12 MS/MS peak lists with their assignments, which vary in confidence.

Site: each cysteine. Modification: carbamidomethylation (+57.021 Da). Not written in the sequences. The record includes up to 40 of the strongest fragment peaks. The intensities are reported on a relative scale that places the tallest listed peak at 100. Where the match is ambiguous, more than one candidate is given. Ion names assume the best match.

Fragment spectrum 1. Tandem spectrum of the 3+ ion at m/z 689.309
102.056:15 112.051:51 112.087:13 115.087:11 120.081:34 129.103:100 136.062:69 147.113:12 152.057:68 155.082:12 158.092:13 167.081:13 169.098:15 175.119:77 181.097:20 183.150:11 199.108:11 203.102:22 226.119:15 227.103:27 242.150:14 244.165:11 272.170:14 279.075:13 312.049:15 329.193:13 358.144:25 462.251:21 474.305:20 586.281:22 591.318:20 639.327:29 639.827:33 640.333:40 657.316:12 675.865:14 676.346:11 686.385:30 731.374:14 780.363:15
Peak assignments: nothing assigned
Best candidate: not identified

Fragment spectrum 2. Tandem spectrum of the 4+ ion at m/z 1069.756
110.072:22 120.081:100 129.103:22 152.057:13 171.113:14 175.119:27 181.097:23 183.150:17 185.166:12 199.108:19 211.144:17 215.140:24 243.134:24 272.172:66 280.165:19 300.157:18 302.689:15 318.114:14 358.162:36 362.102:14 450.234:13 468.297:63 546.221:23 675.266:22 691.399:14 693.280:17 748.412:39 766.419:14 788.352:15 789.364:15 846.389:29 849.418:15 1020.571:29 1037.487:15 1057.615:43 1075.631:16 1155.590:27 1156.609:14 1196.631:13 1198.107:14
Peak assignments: nothing assigned
Best candidate: not identified

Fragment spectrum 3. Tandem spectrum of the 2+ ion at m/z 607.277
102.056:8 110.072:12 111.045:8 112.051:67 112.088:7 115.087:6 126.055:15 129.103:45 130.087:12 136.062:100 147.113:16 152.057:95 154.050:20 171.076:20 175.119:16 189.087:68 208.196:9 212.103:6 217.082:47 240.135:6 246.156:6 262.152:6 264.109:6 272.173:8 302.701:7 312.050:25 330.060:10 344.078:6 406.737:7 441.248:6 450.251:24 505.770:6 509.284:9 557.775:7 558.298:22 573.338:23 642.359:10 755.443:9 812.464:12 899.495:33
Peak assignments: 147.113 -> y1 +K; 573.338 -> y5; 217.082 -> b2 +SE; 129.103 -> y1-H2O; 130.087 -> y1-NH3; 642.359 -> y6-H3PO4; 755.443 -> y7-H3PO4; 812.464 -> y8-H3PO4; 406.737 -> y8-H3PO4^2; 899.495 -> y9-H3PO4; 450.251 -> y9-H3PO4^2; 189.087 -> a2; 558.298 -> p-H3PO4^2; 102.056 -> E immonium
Best candidate: SESGLS[+79.9663]PNSKK - very high, 99%
Chemical formula: C46H81N14O22P | Explained intensity: 41%

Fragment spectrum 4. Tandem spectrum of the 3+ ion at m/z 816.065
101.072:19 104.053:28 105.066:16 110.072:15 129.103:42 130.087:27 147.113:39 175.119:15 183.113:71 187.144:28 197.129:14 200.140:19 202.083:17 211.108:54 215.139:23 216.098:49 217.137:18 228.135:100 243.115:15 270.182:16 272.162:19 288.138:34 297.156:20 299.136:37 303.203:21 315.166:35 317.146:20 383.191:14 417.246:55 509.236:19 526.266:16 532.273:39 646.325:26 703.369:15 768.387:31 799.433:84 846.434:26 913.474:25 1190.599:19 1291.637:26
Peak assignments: 147.113 -> y1 +K; 303.203 -> y3 +GV; 417.246 -> y4 +N; 532.273 -> y5 +D; 799.433 -> y8 +PAV; 913.474 -> y9 +N; 228.135 -> b2 +LN; 315.166 -> b3 +S; 129.103 -> y1-H2O; 130.087 -> y1-NH3; 1190.599 -> y12-H3PO4; 1291.637 -> y13-H3PO4; 646.325 -> y13-H3PO4^2; 768.387 -> y15-H3PO4^2; 846.434 -> y17-H3PO4^2; 211.108 -> b2-NH3; 297.156 -> b3-H2O; 526.266 -> b5-H2O; 200.140 -> a2; 187.144 -> int(TI-CO); 197.129 -> int(TI-H2O); 202.083 -> int(NS); 215.139 -> int(TI); 216.098 -> int(SQ); 270.182 -> int(IGV); 272.162 -> int(TIG); 288.138 -> int(GVM); 299.136 -> int(SQT-H2O); 317.146 -> int(SQT); 383.191 -> int(PAVD); 101.072 -> Q immonium; 104.053 -> M immonium; 110.072 -> H immonium
Best candidate: LNSQTIGVMITAS[+79.9663]HNPAVDNGVK - high, 85% or LNSQTIGVMIT[+79.9663]ASHNPAVDNGVK - very low, 15%
These differ only in where the modification sits.
Chemical formula: C100H169N30O37PS | Explained intensity: 86%

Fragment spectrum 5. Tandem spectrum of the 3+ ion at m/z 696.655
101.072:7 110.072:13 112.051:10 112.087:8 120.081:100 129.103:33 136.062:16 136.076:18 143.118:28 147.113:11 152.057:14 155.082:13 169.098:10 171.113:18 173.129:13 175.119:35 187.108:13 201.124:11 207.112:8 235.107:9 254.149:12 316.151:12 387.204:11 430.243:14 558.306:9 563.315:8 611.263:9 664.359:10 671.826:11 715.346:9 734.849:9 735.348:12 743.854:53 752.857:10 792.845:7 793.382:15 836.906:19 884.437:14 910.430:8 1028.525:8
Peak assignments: nothing assigned
Best candidate: none found

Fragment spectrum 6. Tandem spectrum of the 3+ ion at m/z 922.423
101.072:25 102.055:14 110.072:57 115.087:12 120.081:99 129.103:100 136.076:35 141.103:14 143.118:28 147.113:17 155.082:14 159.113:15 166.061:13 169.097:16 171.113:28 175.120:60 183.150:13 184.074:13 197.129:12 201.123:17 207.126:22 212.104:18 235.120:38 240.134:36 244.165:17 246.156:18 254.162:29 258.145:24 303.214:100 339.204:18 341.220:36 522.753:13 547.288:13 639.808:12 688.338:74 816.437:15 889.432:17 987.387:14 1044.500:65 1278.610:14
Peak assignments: nothing assigned
Best candidate: no peptide assigned

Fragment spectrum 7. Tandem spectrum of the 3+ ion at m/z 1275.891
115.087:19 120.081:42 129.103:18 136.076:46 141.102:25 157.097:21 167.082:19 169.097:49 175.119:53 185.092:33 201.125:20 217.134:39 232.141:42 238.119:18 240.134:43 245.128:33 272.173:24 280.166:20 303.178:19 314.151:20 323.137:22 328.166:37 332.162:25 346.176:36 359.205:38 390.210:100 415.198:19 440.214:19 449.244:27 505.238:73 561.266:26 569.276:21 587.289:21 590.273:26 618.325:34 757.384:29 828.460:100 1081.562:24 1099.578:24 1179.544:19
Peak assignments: nothing assigned
Best candidate: no peptide assigned

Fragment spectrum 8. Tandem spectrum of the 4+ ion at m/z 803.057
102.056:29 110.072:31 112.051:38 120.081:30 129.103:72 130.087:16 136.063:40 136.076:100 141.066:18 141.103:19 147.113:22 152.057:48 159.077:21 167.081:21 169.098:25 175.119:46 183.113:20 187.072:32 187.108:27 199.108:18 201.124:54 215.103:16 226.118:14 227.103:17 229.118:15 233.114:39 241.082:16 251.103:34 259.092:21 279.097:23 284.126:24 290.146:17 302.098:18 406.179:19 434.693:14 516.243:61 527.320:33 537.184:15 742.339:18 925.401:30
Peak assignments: nothing assigned
Best candidate: none found

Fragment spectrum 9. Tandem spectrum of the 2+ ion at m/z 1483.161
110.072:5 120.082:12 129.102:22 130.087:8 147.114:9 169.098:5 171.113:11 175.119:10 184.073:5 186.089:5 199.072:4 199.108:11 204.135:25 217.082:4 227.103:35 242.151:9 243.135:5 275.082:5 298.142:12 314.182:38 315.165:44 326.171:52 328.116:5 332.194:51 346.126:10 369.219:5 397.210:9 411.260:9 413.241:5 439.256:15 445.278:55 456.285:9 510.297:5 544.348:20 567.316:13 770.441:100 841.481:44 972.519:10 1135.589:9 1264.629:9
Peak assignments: nothing assigned
Best candidate: unidentified

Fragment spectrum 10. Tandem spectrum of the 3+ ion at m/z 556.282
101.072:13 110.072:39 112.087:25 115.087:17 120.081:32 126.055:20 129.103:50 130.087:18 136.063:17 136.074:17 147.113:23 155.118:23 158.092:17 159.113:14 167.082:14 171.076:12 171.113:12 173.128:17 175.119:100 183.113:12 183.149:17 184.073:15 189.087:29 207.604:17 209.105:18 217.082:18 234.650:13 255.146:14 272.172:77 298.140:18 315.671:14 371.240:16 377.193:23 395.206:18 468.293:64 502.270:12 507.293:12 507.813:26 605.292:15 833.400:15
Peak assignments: nothing assigned
Best candidate: no confident match

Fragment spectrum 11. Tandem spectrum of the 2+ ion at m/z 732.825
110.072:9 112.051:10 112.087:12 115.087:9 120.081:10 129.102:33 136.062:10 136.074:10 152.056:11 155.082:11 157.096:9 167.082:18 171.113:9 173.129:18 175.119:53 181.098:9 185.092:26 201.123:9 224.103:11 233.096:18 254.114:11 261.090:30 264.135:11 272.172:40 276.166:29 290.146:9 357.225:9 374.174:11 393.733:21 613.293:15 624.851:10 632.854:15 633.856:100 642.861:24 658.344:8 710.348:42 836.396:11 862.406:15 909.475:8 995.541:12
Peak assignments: 175.119 -> y1 +R; 290.146 -> y2 +D; 613.293 -> y5 +PPE; 710.348 -> y6 +P; 261.090 -> b2 +EM; 374.174 -> b3 +L; 233.096 -> a2; 112.087 -> R-NH3 immonium
Best candidate: EMLLTS[+79.9663]PPPEDR - low, 60% or EMLLT[+79.9663]SPPPEDR - low, 40%
These differ only in where the modification sits.

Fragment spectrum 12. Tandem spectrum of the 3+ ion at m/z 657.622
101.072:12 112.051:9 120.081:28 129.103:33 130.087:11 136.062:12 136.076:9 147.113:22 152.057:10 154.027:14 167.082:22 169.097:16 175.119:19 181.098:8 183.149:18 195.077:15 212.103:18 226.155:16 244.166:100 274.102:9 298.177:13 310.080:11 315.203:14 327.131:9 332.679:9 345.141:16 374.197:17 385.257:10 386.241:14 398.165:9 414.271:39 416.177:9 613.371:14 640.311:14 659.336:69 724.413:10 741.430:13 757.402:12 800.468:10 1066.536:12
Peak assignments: nothing assigned
Best candidate: unassigned

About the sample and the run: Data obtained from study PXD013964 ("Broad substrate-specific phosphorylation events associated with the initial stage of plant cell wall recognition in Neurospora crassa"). The sample under study is from Neurospora crassa. Run on Q Exactive.